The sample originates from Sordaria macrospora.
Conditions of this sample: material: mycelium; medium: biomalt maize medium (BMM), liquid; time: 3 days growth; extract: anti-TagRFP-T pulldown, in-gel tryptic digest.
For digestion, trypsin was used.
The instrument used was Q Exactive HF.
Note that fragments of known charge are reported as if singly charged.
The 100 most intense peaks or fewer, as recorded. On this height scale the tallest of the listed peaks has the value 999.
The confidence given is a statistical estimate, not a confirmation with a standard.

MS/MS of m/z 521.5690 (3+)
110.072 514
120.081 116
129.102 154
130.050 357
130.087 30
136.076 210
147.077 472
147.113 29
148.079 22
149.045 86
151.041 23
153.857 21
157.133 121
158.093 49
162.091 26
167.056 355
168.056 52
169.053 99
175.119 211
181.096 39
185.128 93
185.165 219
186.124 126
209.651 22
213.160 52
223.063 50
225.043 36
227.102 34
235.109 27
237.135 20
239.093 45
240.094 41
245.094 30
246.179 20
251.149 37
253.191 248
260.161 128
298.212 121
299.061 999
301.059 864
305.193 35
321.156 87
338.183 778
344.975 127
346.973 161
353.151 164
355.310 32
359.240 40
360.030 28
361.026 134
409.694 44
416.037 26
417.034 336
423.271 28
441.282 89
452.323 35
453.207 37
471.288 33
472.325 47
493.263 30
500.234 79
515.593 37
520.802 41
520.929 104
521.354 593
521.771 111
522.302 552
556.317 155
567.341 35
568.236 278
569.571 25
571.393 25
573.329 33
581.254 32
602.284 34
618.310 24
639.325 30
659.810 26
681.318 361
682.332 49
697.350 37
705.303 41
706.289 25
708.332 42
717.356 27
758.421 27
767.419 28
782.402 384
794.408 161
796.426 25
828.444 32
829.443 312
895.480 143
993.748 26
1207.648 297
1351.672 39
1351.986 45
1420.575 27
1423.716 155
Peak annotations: 175.119 y1 +R, 338.183 y2 +Y, 453.207 y3 +D, 568.236 y4 +D, 681.318 y5 +I, 794.408 y6 +I, 602.284 y10++, 659.810 y11++ +D, 708.332 y12++ +P, 245.094 b2 +M(+15.99)P, 158.093 y1-NH3, 321.156 y2-NH3, 181.096 b2-CH4SO, 500.234 precursor-CH4SO+++, 110.072 imm. H, 136.076 imm. Y
Candidate: M(+15.99)PDGSQHIIDDYR
How sure: near certain
Elemental formula: C65H99N19O24S
Calculated monoisotopic mass: 1561.6831 Da
Share of listed intensity explained: 23%
Bonds covered: 9 of 12
Observed mass: 1561.685 Da